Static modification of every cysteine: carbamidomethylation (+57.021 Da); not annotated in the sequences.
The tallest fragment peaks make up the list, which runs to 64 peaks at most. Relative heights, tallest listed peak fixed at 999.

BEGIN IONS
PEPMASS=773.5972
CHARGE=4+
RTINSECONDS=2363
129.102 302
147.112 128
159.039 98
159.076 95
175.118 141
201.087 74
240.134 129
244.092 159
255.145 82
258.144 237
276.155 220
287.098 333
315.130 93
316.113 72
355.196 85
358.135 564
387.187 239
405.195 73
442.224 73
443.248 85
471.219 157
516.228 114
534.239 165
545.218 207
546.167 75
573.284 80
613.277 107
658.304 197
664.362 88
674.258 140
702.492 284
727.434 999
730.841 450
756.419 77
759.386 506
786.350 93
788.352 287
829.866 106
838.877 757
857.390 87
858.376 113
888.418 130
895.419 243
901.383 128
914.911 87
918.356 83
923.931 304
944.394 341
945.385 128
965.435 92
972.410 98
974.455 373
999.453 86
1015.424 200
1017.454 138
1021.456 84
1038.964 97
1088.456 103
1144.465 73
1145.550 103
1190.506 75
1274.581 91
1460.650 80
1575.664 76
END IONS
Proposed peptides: {"(carb)-DQALKDDDAETGLTDGEEKEEPKEEEK": "99%"}
Modifications: carbamylation on the N-terminus
Chemical formula: C125H199N33O58
Calculated mass: 3090.3637 Da
Mass error: -1.3 ppm
Protein match: Synaptotagmin-1 (SYT1, P21579)
Location: 116-142
Organism: Homo sapiens
Precursor neutral mass: 3090.360 Da
Order not shown by the fragments: K5-D8, G16-E18, K19-E20, P22-K23
Fragment ions: y1-H2O 129.102, y1 147.112, b1 159.039, TG internal 159.076, AE internal 201.087, y2-H2O 258.144, y2 276.155, b2 287.098, DAE internal 316.113, EPK internal 355.196, b3 358.135, y3-H2O 387.187, y3 405.195, b4 471.219, y4-H2O 516.228, y4 534.239, y9^2 573.284, PKEEE internal 613.277, y12^2 730.841, y6 759.386, y13^2 788.352, y14-H2O^2 829.866, y14^2 838.877, y7 888.418, y15^2 895.419, y16^2 923.931, b8 944.394, y17-H2O^2 965.435, y17^2 974.455, y8-H2O 999.453, b9 1015.424, y18^2 1038.964, b10 1144.465

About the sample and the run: Organism of origin: Homo sapiens. Proteins from tissues or cells fractionated by SDS-PAGE (gel bands) or tryptic peptides fractionated by basic pH reversed-phase chromatography; fractions analysed by LC-MS/MS on LTQ Orbitrap Velos or Elite with high-resolution MS and MS/MS. Recorded for this sample: clinical group: histologically normal; time: adult; material: retina; extract: basic reversed-phase peptide fractionation; method: basic reversed-phase fractionation, LTQ Orbitrap Elite; fraction: 08. Enzymatic digestion was performed using trypsin. Method used for fragmentation: HCD.